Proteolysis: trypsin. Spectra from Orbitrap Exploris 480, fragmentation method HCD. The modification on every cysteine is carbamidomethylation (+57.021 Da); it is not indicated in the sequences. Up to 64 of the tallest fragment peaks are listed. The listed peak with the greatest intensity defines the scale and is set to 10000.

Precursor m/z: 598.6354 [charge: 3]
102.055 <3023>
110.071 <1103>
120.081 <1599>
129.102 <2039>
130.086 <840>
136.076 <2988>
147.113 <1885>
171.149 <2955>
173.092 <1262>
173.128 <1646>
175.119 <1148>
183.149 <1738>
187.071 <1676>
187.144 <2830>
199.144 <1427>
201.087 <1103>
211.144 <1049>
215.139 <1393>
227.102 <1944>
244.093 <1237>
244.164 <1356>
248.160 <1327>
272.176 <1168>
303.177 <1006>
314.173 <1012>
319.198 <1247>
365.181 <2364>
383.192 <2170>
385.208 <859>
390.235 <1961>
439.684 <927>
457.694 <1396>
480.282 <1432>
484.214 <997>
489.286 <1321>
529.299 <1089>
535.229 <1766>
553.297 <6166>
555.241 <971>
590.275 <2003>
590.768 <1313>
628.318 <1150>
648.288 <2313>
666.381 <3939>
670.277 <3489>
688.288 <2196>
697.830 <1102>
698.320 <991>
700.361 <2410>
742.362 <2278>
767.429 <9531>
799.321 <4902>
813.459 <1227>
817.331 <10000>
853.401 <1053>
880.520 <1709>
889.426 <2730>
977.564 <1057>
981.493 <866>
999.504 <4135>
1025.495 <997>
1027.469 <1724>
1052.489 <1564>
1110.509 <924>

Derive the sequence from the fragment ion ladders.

Charge 3+ and m/z 598.6354 put the neutral mass of the precursor at 1792.884 Da.

The y ions, taken from the C-terminus, build up from water plus a proton (19.018):
y1 147.113: +128.095 = K
y2 248.160: +101.047 = T
y3 319.198: +71.038 = A
y4 390.235: +71.037 = A
y5 553.297: +163.062 = Y
y6 666.381: +113.084 = L/I
y7 767.429: +101.048 = T
y8 880.520: +113.091 = L/I
y9 977.564: +97.044 = P
Interval from the last y ion to the full peptide (MH+): 816.33 = a stretch that the mass alone does not identify

From a start of one proton (1.007), the b ions read from the N-terminal end:
b(n) 688.288: +687.281 = a stretch that the mass alone does not identify
b(n) 817.331: +129.043 = E
b(n) 1027.469: +210.138 = a gap that could be L/I + P

These singly charged ions give only part of the sequence: <687.281>EPLTLYAATK. L = Leu or Ile.

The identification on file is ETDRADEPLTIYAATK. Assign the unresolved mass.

ETDRAD accounts for the 687.281 gap (calc. 687.282).
Calculated mass 1792.884 Da; observed 1792.884 Da.

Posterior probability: 99%
Peak identities: 817.331 = b7; 767.429 = y7; 553.297 = y5; 799.321 = b7-H2O; 666.381 = y6; 670.277 = b6-H2O; 102.055 = a1; 136.076 = Y immonium; 187.144 = int(LT-CO); 688.288 = b6; 129.102 = y1-H2O; 390.235 = y4; 227.102 = int(EP); 147.113 = y1; 183.149 = int(PL-CO); 1027.469 = b9; 880.520 = y8; 480.282 = y9-H2O++; 457.694 = b8++; 215.139 = int(LT); 248.160 = y2; 489.286 = y9++; 173.092 = int(AT); 319.198 = y3; 977.564 = y9; 211.144 = int(PL); 484.214 = b4-H2O; 1110.509 = b10-H2O; 130.086 = y1-NH3
Looks chimeric with: EGLTVNEYFNSTHGAR (3+), giving 175.119 = y1; 187.071 = b2; 303.177 = y3; 628.318 = y6; 742.362 = y7; 889.426 = y8; 1052.489 = y9